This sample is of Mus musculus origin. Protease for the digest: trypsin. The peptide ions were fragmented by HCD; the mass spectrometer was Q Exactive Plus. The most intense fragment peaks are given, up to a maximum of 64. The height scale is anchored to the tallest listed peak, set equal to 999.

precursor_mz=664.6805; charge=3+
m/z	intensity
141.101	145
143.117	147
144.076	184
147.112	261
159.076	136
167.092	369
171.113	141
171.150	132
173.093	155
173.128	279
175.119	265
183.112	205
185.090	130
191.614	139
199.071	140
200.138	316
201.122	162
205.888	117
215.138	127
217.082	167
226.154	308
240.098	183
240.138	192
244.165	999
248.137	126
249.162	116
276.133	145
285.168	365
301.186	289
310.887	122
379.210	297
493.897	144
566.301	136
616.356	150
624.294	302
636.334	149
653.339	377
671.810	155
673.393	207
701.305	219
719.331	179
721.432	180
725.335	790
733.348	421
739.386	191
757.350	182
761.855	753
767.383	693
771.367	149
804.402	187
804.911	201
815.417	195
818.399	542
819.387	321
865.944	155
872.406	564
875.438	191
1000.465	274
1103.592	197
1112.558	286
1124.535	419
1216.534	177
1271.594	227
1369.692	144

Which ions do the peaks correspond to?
{"147.112": "y1+ +K", "244.165": "y2+ +P", "721.432": "y6+", "1112.558": "y9+ +EDF", "285.168": "b3+ +RGA", "191.614": "b4++ +P", "240.138": "b5++ +P", "566.301": "b6+ +S", "653.339": "b7+ +S", "767.383": "b8+ +N", "1124.535": "b11+ +IED", "1271.594": "b12+ +F", "733.348": "b13++ +H(cam)", "761.855": "b14++ +G", "818.399": "b15++ +L", "226.154": "y2-H2O+", "865.944": "b16-H2O++", "739.386": "a8+"}

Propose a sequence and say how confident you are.
  RGAPPSSNIEDFH(cam)GLLPK [0.90]

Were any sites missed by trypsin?
1, on the C-terminal side of R1.